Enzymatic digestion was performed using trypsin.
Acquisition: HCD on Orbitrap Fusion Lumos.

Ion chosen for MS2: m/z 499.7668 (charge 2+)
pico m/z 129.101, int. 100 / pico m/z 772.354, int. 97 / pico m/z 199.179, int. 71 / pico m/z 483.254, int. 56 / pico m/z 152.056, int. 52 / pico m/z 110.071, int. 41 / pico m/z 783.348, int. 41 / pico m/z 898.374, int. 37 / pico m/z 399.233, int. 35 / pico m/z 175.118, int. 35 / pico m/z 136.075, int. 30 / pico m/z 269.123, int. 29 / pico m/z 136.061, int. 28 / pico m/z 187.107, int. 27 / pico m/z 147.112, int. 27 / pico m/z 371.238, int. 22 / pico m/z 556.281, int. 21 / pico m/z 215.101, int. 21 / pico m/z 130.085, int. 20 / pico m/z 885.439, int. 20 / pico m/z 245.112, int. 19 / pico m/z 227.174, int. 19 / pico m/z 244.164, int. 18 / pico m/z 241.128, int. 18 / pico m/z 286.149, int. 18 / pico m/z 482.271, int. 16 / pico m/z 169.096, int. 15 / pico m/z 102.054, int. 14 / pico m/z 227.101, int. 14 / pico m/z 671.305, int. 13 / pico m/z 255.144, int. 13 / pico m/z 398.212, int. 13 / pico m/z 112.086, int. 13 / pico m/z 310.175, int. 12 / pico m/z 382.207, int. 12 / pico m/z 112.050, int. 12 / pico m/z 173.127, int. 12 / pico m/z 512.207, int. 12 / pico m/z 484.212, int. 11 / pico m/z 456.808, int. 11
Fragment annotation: 147.112: y1 +K, 398.212: y3 +HN, 556.281: y5 +SA, 671.305: y6 +D, 772.354: y7 +T, 885.439: y8 +L, 227.174: b2 +IL, 129.101: y1-18, 130.085: y1-17, 199.179: a2, 110.071: imm. H
Possible identities:
1. ILTDSAHNK	99%
Modified residues: none; Elemental formula: C42H71N13O15; Calculated mass: 997.5193 Da; Mass error: -0.2 ppm; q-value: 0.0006; Residues the ladder does not order: S5-A6, H7-N8